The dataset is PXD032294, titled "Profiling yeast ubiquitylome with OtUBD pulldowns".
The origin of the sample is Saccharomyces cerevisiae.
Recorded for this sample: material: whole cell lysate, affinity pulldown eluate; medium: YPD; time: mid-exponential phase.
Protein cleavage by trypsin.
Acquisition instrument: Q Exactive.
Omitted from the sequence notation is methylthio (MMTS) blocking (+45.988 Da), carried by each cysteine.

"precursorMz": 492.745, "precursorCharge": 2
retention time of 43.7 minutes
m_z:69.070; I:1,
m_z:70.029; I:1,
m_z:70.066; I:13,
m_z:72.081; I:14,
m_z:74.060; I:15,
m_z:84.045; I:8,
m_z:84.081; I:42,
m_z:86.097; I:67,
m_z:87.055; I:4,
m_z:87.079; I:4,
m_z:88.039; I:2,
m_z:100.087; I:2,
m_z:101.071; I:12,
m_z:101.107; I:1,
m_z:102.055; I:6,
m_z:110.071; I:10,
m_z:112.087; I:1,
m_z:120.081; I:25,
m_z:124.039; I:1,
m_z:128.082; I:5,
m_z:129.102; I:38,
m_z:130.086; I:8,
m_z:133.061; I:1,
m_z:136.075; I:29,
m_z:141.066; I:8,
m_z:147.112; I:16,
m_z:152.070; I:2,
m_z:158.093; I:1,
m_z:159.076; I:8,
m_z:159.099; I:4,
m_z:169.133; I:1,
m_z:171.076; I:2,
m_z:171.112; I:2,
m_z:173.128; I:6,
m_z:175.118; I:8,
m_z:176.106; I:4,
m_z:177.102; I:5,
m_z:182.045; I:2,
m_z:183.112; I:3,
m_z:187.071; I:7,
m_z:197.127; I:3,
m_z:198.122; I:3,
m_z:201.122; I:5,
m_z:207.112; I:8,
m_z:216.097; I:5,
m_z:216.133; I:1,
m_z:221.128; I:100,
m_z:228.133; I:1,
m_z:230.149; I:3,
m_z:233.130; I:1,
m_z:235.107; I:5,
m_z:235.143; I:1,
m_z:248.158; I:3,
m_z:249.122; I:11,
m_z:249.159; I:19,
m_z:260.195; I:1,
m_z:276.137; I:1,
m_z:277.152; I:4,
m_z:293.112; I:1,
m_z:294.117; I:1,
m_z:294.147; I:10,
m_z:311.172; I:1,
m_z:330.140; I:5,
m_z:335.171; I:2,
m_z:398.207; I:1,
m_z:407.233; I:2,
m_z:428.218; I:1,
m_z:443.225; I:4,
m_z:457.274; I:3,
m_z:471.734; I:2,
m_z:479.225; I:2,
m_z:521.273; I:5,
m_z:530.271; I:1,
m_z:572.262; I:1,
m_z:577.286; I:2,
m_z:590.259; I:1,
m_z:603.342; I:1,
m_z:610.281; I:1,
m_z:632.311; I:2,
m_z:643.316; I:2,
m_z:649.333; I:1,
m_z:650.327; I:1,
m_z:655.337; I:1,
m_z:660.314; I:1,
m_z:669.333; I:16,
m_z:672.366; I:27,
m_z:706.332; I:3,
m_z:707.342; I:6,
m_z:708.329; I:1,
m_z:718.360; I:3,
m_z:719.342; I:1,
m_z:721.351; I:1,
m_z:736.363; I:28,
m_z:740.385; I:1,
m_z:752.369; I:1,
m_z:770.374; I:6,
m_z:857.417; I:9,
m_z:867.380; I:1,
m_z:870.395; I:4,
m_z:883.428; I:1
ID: TFSQNLM(+15.99)K (prob. 99%)
Molecular formula: C42H69N11O14S
Monoisotopic mass: 983.4746 Da
Share of listed intensity explained: 63%
Backbone bonds with an ion: 7 of 7
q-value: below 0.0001
Source protein: Midasin (MDN1, Q12019)
Neutral mass: 983.475 Da
Stretches of unproven order: none
Annotated peaks:
74.060  a1
84.045  Q-NH3 immonium
84.081  K-NH3 immonium
86.097  L/I immonium
87.055  N immonium
101.071  Q immonium
101.107  K immonium
120.081  F immonium
129.102  y1-H2O
130.086  y1-NH3
147.112  y1
207.112  internal-FS-CO
216.097  internal-SQ
221.128  a2
228.133  internal-NL
230.149  y2-CH4SO
235.107  internal-FS
249.122  b2
276.137  y2-H2O
294.147  y2
330.140  internal-SQN
407.233  y3
443.225  internal-SQNL
457.274  y4-CH4SO
521.273  y4
632.311  y5-NH3
649.333  y5
672.366  y6-CH4SO
719.342  y6-NH3
736.363  y6
883.428  y7